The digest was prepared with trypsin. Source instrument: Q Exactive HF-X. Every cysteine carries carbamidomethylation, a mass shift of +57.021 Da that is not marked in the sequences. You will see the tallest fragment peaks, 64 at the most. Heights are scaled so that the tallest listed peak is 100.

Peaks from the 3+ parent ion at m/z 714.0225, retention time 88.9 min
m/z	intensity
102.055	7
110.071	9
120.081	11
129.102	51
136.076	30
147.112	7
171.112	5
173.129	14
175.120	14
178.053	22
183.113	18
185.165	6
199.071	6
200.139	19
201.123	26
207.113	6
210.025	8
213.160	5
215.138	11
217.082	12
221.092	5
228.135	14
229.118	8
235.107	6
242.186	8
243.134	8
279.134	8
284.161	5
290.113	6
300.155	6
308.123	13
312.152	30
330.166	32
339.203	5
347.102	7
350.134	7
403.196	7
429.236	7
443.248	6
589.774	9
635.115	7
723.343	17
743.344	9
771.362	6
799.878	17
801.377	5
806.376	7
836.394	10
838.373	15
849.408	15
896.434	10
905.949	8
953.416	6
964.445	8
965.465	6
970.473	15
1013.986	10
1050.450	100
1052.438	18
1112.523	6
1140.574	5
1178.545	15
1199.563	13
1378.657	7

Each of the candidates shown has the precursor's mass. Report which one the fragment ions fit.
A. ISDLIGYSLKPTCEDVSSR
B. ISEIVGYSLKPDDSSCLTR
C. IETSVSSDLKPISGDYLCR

ISEIVGYSLKPDDSSCLTR, option B.

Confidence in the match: 99%
Peak identities: {"1050.45": "y9", "330.17": "b3", "136.08": "immonium Y", "312.15": "b3-H2O", "201.12": "b2", "183.11": "b2-H2O", "799.88": "y14^2", "723.34": "y6", "838.37": "y7", "970.47": "y17^2", "849.41": "y15^2", "1178.55": "y10", "173.13": "a2", "175.12": "y1", "308.12": "int. GYS", "217.08": "int. SE", "215.14": "int. LT", "1013.99": "y18^2", "589.77": "y10^2", "243.13": "int. EI", "905.95": "y16^2", "242.19": "int. LK", "102.06": "immonium E", "429.24": "int. SEIV", "1378.66": "y12", "199.07": "int. SE-H2O", "290.11": "int. GYS-H2O", "443.25": "b4", "771.36": "y13^2", "185.17": "int. IV-CO", "213.16": "int. IV", "221.09": "int. GY"}